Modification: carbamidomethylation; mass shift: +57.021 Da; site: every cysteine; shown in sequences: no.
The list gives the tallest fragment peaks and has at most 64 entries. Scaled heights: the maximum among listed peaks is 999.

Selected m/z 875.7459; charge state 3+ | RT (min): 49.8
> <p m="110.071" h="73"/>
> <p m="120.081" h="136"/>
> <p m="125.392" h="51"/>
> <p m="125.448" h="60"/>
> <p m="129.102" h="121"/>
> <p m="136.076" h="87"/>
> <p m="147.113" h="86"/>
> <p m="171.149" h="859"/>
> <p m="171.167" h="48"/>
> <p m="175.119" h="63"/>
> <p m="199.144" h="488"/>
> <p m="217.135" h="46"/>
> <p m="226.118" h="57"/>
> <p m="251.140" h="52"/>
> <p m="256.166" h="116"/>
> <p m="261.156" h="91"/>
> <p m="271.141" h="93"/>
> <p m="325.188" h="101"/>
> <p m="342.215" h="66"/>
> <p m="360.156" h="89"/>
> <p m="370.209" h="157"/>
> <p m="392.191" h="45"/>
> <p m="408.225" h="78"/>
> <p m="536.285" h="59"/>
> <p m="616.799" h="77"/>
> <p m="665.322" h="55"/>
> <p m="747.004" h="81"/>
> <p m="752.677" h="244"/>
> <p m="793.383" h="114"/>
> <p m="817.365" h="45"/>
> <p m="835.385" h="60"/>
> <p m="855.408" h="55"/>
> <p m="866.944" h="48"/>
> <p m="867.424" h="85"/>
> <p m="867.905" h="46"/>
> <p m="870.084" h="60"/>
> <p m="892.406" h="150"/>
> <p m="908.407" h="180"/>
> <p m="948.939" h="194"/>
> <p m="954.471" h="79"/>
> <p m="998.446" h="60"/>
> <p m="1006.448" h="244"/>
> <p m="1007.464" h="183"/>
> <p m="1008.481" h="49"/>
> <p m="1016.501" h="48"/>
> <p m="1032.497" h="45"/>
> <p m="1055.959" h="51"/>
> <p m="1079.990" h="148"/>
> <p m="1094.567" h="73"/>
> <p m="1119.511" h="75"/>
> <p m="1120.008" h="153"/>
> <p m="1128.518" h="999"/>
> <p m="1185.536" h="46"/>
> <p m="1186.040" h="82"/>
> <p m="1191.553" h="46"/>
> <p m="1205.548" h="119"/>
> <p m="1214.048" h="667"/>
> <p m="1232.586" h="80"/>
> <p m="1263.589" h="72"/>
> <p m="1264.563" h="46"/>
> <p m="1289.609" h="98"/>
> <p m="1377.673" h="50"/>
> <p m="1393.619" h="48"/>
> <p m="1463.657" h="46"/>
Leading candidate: VVGNPFDLNTEQGPQVDQEQFNK and a sodium ion in place of a proton (+21.982 Da), position not fixed by the fragments
Certainty: good
Measured neutral mass: 2624.216 Da
What each peak is: imm(F) 120.081, y(1)-H2O 129.102, y(1) 147.113, a(2) 171.149, b(2) 199.144, int. PQ 226.118, b(3) 256.166, y(2) 261.156, int. VGN 271.141, int. PQV 325.188, a(4) 342.215, int. PFD 360.156, b(4) 370.209, y(3) 408.225, y(4) 536.285, y(10)(2+) 616.799, y(5) 665.322, y(6) 793.383, y(14)(2+) 835.385, prec-NH3(3+) 870.084, y(15)(2+) 892.406, y(7) 908.407, y(16)(2+) 948.939, y(17)(2+) 1006.448, y(8) 1007.464, y(18)(2+) 1079.990, y(19)-H2O(2+) 1119.511, y(19)-NH3(2+) 1120.008, y(19)(2+) 1128.518, y(20)(2+) 1185.536, y(20)(2+) M+1 1186.040, b(11)-NH3 1191.553, y(21)-NH3(2+) 1205.548, y(21)(2+) 1214.048, y(10) 1232.586, y(22)(2+) 1263.589, y(11) 1289.609, b(13) 1393.619

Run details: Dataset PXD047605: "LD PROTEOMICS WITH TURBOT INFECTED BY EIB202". The material is from Scophthalmus maximus. Proteolysis: trypsin. Measured on Q Exactive HF (HCD).